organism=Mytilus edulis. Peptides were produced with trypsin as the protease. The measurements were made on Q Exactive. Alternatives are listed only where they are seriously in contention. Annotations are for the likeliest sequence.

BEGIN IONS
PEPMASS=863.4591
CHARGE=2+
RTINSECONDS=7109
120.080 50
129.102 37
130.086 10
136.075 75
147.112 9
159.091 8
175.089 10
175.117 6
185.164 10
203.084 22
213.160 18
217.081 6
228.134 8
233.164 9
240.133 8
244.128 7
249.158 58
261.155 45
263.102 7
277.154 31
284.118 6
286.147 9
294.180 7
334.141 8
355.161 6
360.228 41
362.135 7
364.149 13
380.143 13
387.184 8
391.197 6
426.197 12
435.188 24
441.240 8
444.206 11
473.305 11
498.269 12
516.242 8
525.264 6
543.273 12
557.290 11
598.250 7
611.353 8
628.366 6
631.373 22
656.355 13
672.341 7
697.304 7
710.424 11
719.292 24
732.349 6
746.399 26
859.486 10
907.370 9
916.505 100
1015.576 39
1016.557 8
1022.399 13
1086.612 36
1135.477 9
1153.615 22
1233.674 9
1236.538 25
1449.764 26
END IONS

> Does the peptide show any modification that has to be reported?
No, there is none to report.

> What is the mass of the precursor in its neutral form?
1724.904 Da, found by subtracting 1.00728 from the m/z and multiplying the difference by 2.

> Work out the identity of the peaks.
y9 = 916.505, immonium Y = 136.075, a2 = 249.158, immonium F = 120.080, y2 = 261.155, y3 = 360.228, y10 = 1015.576, y1-18 = 129.102, y11 = 1086.612, b2 = 277.154, y7 = 746.399, y14 = 1449.764, TDFA internal = 435.188, y6 = 631.373, IV internal = 213.160, TDF internal = 364.149, YTD internal = 380.143, y4 = 473.305, IV-28 internal = 185.164, y8 = 859.486, y1-17 = 130.086, y1 = 147.112, y12 = 1233.674, LDSA internal = 387.184, AVG internal = 228.134, DFA internal = 334.141, DF internal = 263.102, YTD-18 internal = 362.135, y2-17 = 244.128, TD internal = 217.081

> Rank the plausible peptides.
1. IYTDFAVGLDSAIVNK [99%]

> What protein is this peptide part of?
Transmembrane protein 143 (MEDL_32206, A0A8S3SL11), residues 104 to 119 (other genes whose proteins hold it: 1).